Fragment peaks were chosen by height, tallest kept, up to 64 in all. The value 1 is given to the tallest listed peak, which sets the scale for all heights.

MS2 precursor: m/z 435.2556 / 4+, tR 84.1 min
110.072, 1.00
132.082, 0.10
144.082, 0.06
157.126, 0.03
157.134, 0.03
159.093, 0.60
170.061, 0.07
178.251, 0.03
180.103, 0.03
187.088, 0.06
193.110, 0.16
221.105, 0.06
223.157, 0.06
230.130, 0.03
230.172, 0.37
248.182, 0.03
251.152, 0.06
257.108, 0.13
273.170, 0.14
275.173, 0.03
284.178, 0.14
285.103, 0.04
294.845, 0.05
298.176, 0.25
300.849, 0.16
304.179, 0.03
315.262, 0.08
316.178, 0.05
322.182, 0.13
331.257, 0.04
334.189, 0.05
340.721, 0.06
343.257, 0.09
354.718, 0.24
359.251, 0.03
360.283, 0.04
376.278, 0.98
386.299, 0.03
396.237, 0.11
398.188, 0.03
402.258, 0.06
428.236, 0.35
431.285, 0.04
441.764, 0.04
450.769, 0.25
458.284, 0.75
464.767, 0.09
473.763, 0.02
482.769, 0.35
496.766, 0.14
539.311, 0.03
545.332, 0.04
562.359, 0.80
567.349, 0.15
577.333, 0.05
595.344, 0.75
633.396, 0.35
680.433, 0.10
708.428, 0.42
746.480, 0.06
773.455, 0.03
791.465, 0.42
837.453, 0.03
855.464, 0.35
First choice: (tmt)-IDHLM(ox)HLAWK(tmt) (99%)
Chemical formula: C75[13C]8H130N18[15N]2O18S | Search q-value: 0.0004 | Organism: Desulfitobacterium hafniense
Fragment annotation:
  110.072 H immonium
  159.093 W immonium
  223.157 int HL-CO
  230.172 whole tag
  251.152 int HL
  257.108 int M(ox)H-CO
  273.170 y2-NH3^2
  285.103 int M(ox)H
  298.176 b3^2
  315.262 a1
  343.257 b1
  354.718 b4^2
  359.251 y1-NH3
  376.278 y1
  398.188 int HLM(ox)
  428.236 b5^2
  458.284 b2
  496.766 b6^2
  545.332 y2-NH3
  562.359 y2
  567.349 a3
  577.333 b3-H2O
  595.344 b3
  633.396 y3
  680.433 a4
  708.428 b4
  746.480 y4
  791.465 b5-CH4SO
  837.453 b5-H2O
  855.464 b5

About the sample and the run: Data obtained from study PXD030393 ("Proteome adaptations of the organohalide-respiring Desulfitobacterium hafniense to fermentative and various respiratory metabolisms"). Species sampled: Desulfitobacterium hafniense DCB-2. Sample conditions: strain: DCB-2; material: cells; extract: OFF-Gel peptide fraction; fraction: 09. The protein sample was treated with trypsin for digestion. MS/MS on Orbitrap Fusion Lumos, fragmentation by HCD.